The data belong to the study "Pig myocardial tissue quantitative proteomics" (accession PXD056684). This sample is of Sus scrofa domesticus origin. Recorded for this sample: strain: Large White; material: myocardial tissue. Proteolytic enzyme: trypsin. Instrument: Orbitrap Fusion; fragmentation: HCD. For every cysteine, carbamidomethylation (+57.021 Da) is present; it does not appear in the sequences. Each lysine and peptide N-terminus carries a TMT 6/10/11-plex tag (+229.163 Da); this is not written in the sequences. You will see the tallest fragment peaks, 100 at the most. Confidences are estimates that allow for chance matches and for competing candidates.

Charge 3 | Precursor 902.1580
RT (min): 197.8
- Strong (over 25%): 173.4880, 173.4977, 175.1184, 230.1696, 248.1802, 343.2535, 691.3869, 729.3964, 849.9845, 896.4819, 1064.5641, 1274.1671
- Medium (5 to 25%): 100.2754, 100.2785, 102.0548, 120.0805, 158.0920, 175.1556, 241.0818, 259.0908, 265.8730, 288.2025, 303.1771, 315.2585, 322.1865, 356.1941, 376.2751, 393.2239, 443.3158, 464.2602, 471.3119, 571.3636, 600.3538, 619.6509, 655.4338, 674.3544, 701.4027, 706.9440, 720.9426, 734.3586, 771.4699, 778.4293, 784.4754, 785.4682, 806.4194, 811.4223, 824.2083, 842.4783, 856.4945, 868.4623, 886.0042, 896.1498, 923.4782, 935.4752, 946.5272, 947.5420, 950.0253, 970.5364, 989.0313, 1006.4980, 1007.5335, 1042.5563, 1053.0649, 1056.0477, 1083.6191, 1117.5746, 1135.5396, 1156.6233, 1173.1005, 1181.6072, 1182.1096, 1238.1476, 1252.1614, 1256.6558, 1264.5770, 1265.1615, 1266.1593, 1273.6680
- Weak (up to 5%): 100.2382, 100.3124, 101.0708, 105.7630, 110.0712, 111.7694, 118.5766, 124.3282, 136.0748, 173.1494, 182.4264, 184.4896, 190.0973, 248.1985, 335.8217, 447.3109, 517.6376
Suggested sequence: LQEEIQLKEEAEN[Deamidated]NLAAFR (99%)
Elemental formula: C113[13C]8H196N28[15N]2O39
Calculated monoisotopic mass: 2703.4485 Da
Precursor error: +1.4 ppm
Intensity explained: 63%
Bonds covered: 17 of 18
Observed mass: 2703.452 Da
Stretches of unproven order: A11-E12
Fragment matches: 101.0708 (imm. Q), 102.0548 (imm. E), 120.0805 (imm. F), 158.0920 (y1-NH3+), 175.1184 (y1+), 230.1696 (intact tag), 241.0818 (internal EE-H2O), 259.0908 (internal EE), 315.2585 (a1+), 322.1865 (y2+), 343.2535 (b1+), 393.2239 (y3+), 443.3158 (a2+), 464.2602 (y4+), 471.3119 (b2+), 600.3538 (b3+), 674.3544 (y6-NH3+), 691.3869 (y6+), 701.4027 (a4+), 720.9426 (b8++), 729.3964 (b4+), 785.4682 (b9++), 806.4194 (y7+), 811.4223 (y12++), 842.4783 (b5+), 849.9845 (b10++), 896.1498 (parent-H2O+++), 896.4819 (parent-NH3+++), 923.4782 (y14-NH3++), 950.0253 (b12++), 970.5364 (b6+), 1006.4980 (y9+), 1007.5335 (b13++), 1053.0649 (y16++), 1056.0477 (b14-NH3++), 1064.5641 (b14++), 1083.6191 (b7+), 1117.5746 (y17++), 1135.5396 (y10+), 1156.6233 (b16++), 1173.1005 (y18-NH3++), 1181.6072 (y18++), 1182.1096 (y18++ isotope), 1256.6558 (b18-H2O++), 1264.5770 (y11+)